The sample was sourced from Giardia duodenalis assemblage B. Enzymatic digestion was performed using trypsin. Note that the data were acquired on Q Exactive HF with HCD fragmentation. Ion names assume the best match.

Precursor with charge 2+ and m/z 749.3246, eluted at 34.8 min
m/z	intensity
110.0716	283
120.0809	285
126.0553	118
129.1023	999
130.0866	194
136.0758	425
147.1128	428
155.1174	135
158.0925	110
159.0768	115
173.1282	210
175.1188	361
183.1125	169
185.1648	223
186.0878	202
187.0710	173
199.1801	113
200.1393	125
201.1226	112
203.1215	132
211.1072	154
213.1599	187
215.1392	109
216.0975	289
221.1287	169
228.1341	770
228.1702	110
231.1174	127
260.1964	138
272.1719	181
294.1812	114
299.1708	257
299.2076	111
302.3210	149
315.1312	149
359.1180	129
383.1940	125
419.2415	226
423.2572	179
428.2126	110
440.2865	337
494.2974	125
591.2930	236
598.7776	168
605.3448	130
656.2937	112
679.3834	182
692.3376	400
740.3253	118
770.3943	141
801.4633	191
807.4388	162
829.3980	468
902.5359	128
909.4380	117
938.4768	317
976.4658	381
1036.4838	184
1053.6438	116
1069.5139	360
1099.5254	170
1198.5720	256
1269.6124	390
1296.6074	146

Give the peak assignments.
- 175.1188: y1 +R
- 419.2415: y3 +LM
- 591.2930: y5 +GD
- 692.3376: y6 +T
- 829.3980: y7 +H
- 976.4658: y8 +F
- 598.7776: y10++ +GY
- 656.2937: y11++ +D
- 187.0710: b2 +DA
- 359.1180: b4 +DG
- 158.0925: y1-NH3
- 159.0768: a2
- 740.3253: precursor-H2O++
- 110.0716: immonium H
- 120.0809: immonium F
- 136.0758: immonium Y

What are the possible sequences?
- DADGYFHTGDLMR (prob. 99%)
Looks chimeric with: INAEMMQNAAYIK, 2+, precursor 748.86. Ions: y1 147.1128, b2 228.1341, y2 260.1964, b3 299.1708, y3 423.2572, b4 428.2126, y4 494.2974, y7 807.4388, y8 938.4768, y9 1069.5139